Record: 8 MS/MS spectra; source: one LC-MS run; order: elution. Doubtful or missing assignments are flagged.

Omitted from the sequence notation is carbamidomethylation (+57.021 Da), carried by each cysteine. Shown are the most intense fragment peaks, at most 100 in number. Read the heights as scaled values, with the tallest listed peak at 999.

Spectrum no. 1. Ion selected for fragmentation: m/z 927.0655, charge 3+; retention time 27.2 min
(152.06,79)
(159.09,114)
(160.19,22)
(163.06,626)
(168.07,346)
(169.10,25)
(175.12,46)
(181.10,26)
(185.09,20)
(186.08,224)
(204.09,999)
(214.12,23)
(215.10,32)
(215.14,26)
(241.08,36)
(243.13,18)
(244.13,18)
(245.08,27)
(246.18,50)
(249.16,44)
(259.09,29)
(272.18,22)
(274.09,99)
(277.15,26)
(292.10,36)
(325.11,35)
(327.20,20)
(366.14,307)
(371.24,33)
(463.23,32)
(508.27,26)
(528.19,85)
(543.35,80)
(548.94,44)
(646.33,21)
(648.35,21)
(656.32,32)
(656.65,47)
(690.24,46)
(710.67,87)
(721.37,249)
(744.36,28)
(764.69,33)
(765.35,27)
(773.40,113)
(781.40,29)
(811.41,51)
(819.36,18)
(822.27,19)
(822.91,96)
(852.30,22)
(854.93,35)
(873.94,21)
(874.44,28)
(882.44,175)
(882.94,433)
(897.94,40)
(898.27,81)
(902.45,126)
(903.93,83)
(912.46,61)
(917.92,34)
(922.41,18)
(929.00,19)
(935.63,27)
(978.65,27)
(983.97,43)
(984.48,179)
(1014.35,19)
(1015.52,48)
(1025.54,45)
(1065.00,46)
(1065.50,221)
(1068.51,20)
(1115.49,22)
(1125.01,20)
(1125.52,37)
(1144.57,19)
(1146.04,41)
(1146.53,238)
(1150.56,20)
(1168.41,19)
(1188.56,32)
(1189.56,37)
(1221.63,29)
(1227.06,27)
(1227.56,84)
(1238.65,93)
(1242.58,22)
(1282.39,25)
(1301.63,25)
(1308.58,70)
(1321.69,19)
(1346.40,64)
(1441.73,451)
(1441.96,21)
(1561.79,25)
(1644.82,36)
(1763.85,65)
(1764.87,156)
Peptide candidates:
  VNITYNYPVR, glycosylated (about 1541 Da of glycan, composition uncertain) - 0.90
Observed mass: 2778.175 Da
Fragment matches: 168.07: HexNAc-2H2O, 175.12: y(1), 186.08: HexNAc-H2O, 204.09: HexNAc, 214.12: b(2), 215.14: int IT, 327.20: b(3), 366.14: HexHexNAc, 371.24: y(3), 528.19: Hex2HexNAc, 548.94: Y2+++, 648.35: y(5), 721.37: Y1++, 811.41: y(6), 822.91: Y2++, 903.93: Y3++, 912.46: y(7), 1025.54: y(8), 1238.65: Y0, 1441.73: Y1, 1644.82: Y2

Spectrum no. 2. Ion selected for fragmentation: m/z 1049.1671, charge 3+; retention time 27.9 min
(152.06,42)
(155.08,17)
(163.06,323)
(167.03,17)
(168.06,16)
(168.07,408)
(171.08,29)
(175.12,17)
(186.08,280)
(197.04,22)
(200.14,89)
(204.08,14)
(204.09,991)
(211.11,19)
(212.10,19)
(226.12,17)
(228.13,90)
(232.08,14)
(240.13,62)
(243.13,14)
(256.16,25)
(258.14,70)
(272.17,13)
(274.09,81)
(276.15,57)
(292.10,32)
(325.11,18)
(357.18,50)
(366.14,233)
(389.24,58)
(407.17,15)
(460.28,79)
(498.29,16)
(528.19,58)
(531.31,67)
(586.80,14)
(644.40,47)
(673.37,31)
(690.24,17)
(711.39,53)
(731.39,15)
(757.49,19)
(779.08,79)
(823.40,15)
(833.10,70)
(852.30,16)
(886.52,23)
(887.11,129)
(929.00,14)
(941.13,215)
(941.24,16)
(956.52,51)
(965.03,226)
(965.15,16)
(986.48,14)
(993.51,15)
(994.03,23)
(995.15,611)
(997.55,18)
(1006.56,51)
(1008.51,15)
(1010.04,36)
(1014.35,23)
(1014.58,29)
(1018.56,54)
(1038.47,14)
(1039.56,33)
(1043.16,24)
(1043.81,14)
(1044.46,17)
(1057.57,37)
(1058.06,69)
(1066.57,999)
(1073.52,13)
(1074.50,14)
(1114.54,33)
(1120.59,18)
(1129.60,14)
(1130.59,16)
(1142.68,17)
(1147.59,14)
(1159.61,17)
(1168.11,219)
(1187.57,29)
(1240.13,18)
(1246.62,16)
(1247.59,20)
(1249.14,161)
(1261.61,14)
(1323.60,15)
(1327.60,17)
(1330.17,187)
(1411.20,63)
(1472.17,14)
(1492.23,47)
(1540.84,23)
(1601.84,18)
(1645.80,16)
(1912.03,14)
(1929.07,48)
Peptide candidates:
  NLEKNSTKQEILAALEK carrying about 1216 Da of N-glycan of unsettled composition - 0.90
Observed mass: 3144.479 Da
Fragment matches: 168.07: HexNAc-2H2O, 186.08: HexNAc-H2O, 200.14: a(2), 204.09: HexNAc, 211.11: b(2)-NH3, 228.13: b(2), 243.13: int LE, 256.16: int LAA, 258.14: y(2)-H2O, 276.15: y(2), 357.18: b(3), 366.14: HexHexNAc, 389.24: y(3), 460.28: y(4), 528.19: Hex2HexNAc, 531.31: y(5), 586.80: b(10)++, 644.40: y(6), 711.39: Y1+++, 757.49: y(7), 779.08: Y2+++, 833.10: Y3+++, 886.52: y(8), 887.11: Y4+++, 941.13: Y5+++, 965.03: Y0++, 997.55: y(9)-NH3, 1014.58: y(9), 1066.57: Y1++, 1142.68: y(10), 1168.11: Y2++, 1249.14: Y3++, 1330.17: Y4++, 1411.20: Y5++, 1540.84: b(14), 1929.07: Y0

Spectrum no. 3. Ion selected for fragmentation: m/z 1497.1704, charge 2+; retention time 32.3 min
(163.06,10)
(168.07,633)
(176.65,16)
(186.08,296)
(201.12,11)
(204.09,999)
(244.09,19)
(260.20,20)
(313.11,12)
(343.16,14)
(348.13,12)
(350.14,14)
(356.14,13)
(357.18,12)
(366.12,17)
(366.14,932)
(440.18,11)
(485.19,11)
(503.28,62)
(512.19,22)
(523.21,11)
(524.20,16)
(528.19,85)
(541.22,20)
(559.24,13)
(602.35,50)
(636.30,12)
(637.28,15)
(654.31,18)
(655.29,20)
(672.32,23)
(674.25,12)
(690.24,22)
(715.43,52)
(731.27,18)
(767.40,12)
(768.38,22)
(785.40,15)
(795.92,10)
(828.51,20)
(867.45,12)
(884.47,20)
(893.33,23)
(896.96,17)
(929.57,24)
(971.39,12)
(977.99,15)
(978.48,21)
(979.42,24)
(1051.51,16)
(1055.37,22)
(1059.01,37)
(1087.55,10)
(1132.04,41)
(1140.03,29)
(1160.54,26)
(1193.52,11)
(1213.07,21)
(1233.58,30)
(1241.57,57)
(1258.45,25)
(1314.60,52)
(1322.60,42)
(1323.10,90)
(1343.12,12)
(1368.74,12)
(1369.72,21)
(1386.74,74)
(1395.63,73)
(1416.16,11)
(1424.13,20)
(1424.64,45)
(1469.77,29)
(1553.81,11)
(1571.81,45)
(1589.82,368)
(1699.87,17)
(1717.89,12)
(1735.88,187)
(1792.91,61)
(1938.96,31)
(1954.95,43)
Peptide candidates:
  EVN[Glycan:HexNAc4Hex4Fuc1]DTLLVNELK - 0.90
Monoisotopic mass: 2992.3269 Da
Cleavages seen: 7 of 11
Observed mass: 2992.326 Da
Stretches of unproven order: E1-N3, N9-E10, L11-K12
Fragment matches: 168.07: HexNAc-2H2O, 186.08: HexNAc-H2O, 201.12: a(2), 204.09: HexNAc, 244.09: int NE, 260.20: y(2), 343.16: b(3), 357.18: int NEL, 366.14: HexHexNAc, 440.18: b(4)-H2O, 503.28: y(4), 512.19: HexHexNAcFuc, 528.19: Hex2HexNAc, 541.22: b(5)-H2O, 559.24: b(5), 602.35: y(5), 654.31: b(6)-H2O, 655.29: b(6)-NH3, 672.32: b(6), 715.43: y(6), 767.40: b(7)-H2O, 768.38: b(7)-NH3, 785.40: b(7), 828.51: y(7), 867.45: b(8)-NH3, 884.47: b(8), 896.96: Y2++, 929.57: y(8), 977.99: Y3++, 978.48: Y3++ 13C, 1059.01: Y4++, 1140.03: Y5++, 1386.74: Y0, 1589.82: Y1, 1735.88: Y1+Fuc, 1792.91: Y2, 1938.96: Y2+Fuc, 1954.95: Y3

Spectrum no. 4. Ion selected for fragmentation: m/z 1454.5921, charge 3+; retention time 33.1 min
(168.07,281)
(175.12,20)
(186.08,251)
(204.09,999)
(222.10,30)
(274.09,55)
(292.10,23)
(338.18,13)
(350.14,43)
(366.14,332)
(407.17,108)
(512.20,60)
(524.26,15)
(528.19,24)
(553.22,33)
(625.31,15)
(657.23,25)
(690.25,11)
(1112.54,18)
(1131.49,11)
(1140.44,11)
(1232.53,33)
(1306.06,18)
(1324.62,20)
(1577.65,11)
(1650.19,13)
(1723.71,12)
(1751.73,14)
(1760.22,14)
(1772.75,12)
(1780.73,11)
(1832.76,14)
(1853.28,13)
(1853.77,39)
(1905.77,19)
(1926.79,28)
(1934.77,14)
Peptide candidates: none found
Observed mass: 4360.754 Da

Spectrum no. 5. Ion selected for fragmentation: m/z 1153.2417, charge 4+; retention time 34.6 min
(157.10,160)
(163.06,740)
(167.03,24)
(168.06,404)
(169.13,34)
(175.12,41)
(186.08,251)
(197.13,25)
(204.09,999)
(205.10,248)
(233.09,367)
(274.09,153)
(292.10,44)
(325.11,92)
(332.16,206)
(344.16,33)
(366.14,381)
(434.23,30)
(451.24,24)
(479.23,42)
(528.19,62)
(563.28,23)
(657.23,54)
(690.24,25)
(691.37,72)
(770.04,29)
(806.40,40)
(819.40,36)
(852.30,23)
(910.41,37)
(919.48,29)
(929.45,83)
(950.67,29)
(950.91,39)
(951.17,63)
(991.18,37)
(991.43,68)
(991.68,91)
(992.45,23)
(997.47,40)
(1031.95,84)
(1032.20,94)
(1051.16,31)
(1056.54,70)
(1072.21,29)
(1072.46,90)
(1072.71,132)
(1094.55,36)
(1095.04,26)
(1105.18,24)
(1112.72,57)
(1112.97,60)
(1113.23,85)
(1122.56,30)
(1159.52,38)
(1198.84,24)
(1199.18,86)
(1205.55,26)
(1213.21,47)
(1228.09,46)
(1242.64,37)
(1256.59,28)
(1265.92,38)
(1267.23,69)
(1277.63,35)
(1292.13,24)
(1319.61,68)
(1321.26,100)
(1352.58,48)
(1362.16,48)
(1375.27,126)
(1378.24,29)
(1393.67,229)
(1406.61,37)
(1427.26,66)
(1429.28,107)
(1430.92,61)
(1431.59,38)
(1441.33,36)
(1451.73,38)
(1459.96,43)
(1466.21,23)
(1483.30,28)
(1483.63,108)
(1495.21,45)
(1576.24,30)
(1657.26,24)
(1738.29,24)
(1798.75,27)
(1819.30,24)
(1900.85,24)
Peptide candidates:
  TMVFPVM[Oxidation]YLNESVHIDKETASR with an N-glycan of about 2027 Da, composition not settled - 0.90
Observed mass: 4608.938 Da
Fragment matches: 168.06: HexNAc-2H2O, 169.13: int PV-CO, 175.12: y(1), 186.08: HexNAc-H2O, 197.13: int PV, 204.09: HexNAc, 205.10: a(2), 233.09: b(2), 332.16: b(3), 344.16: int PVM[Oxidation], 366.14: HexHexNAc, 434.23: y(4), 451.24: y(8)-H2O++, 479.23: b(4), 528.19: Hex2HexNAc, 563.28: y(5), 691.37: y(6), 806.40: y(7), 919.48: y(8), 929.45: Y1+++, 1051.16: Y3+++, 1056.54: y(9), 1105.18: Y4+++, 1242.64: y(11), 1292.13: Y0++, 1393.67: Y1++, 1495.21: Y2++, 1576.24: Y3++, 1657.26: Y4++, 1738.29: Y5++

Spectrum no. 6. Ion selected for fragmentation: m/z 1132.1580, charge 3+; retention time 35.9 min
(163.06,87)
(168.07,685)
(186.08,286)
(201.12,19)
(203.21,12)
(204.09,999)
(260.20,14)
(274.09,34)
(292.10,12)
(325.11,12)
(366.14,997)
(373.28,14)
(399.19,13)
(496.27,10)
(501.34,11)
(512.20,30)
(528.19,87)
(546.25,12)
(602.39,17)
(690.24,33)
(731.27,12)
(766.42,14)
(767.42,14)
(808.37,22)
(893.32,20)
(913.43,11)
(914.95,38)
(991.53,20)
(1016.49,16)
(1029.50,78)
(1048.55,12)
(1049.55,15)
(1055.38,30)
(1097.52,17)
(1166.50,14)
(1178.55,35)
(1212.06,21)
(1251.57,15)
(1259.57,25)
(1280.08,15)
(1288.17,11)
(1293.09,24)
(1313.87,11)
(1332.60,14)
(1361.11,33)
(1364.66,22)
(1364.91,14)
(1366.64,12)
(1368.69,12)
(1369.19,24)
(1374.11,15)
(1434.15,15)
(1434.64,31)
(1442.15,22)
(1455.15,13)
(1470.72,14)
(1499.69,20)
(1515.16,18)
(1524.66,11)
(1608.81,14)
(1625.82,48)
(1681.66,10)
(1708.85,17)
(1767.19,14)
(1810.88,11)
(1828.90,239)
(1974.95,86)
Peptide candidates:
  DLSTFSQNMTQIIK plus an N-glycan near 1769 Da; its composition is open - 0.90
Observed mass: 3393.452 Da
Fragment matches: 168.07: HexNAc-2H2O, 186.08: HexNAc-H2O, 201.12: a(2), 204.09: HexNAc, 260.20: y(2), 366.14: HexHexNAc, 373.28: y(3), 399.19: b(4)-H2O, 501.34: y(4), 512.20: HexHexNAcFuc, 528.19: Hex2HexNAc, 546.25: b(5)-H2O, 602.39: y(5), 914.95: Y1++, 1016.49: Y2++, 1097.52: Y3++, 1178.55: Y4++, 1259.57: Y5++, 1625.82: Y0, 1828.90: Y1, 1974.95: Y1+Fuc

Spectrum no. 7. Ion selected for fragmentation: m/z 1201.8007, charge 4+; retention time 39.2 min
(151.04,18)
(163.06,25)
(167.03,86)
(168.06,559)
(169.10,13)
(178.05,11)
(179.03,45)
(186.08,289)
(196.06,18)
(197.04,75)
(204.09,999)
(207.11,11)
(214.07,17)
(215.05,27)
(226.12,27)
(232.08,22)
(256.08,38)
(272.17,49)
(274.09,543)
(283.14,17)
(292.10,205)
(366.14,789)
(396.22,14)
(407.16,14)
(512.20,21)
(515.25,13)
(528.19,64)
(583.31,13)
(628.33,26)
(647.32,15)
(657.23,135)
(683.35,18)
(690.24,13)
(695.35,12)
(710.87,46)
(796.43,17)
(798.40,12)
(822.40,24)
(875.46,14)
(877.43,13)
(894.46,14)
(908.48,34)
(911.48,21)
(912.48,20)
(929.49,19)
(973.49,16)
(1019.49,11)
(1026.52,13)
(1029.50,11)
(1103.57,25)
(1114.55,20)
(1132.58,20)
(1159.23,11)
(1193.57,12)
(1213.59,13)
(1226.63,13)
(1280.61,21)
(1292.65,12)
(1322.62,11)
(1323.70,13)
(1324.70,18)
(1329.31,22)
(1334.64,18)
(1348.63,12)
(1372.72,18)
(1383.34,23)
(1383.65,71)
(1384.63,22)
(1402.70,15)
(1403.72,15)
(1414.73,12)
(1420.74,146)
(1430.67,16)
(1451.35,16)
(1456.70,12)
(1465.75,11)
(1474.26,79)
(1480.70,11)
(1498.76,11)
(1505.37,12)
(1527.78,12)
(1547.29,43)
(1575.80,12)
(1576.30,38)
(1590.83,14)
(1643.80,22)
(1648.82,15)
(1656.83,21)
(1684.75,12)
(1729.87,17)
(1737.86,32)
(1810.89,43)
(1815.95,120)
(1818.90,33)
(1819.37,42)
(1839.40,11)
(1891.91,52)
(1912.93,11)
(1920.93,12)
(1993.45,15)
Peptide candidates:
  IADTN[Glycan:HexNAc4Hex5Fuc1NeuAc1]ITSIPQGLPPSLTELHLDGNK - 0.90
Monoisotopic mass: 4803.1742 Da
Cleavages seen: 10 of 25
Observed mass: 4803.174 Da
Stretches of unproven order: I1-N5, T7-I9, P10-Q11, G12-L13, S16-L17, T18-E19, H21-K26
Fragment matches: 168.06: HexNAc-2H2O, 186.08: HexNAc-H2O, 204.09: HexNAc, 226.12: int PQ, 274.09: NeuAc-H2O, 283.14: int PQG, 292.10: NeuAc, 366.14: HexHexNAc, 396.22: int IPQG, 512.20: HexHexNAcFuc, 515.25: b(5), 528.19: Hex2HexNAc, 628.33: b(6), 657.23: HexHexNAcNeuAc, 683.35: y(6), 710.87: y(13)++, 796.43: y(7), 798.40: b(8)-H2O, 908.48: y(17)++, 911.48: b(9)-H2O, 912.48: b(9)-NH3, 929.49: b(9), 1026.52: y(9), 1226.63: y(11), 1323.70: y(12), 1324.70: b(13), 1372.72: Y0++, 1403.72: y(13)-NH3, 1420.74: y(13), 1474.26: Y1++, 1547.29: Y1+Fuc++, 1575.80: Y2++, 1576.30: Y2++ 13C, 1590.83: y(15), 1648.82: Y2+Fuc++, 1656.83: Y3++, 1737.86: Y4++, 1815.95: y(17), 1818.90: Y5++

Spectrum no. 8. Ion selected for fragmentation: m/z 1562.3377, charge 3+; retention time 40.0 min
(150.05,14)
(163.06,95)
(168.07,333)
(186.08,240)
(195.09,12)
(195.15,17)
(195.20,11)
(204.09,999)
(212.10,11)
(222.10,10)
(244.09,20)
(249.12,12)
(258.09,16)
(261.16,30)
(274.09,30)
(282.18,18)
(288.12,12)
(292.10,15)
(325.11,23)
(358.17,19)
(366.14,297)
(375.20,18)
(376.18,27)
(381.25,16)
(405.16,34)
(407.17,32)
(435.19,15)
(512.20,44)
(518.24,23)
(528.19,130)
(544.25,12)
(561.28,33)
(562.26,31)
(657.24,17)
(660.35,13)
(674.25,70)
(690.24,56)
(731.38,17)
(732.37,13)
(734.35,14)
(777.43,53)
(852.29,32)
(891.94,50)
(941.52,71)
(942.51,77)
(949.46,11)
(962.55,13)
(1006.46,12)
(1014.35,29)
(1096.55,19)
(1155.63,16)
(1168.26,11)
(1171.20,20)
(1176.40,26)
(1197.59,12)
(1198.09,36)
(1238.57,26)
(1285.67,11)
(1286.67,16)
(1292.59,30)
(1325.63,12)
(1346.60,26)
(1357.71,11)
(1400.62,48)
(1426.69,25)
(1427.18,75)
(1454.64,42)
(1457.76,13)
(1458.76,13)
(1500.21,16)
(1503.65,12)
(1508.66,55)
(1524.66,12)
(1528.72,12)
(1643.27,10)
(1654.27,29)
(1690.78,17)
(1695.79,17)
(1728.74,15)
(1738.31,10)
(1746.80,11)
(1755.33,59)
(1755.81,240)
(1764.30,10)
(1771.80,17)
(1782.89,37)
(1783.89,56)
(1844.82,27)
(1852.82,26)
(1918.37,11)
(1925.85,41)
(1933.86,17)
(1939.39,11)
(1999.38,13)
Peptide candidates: none found
Observed mass: 4683.991 Da

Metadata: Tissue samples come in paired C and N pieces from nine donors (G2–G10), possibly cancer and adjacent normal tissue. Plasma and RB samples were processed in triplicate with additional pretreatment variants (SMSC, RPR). Proteins digested either in solution (ISD) or by protein aggregation capture (PAC); optional plasma pretreatments coded SMSC and RPR; LC-MS/MS proteomics. Peptides were generated by digestion with trypsin. Fragmentation was done with HCD.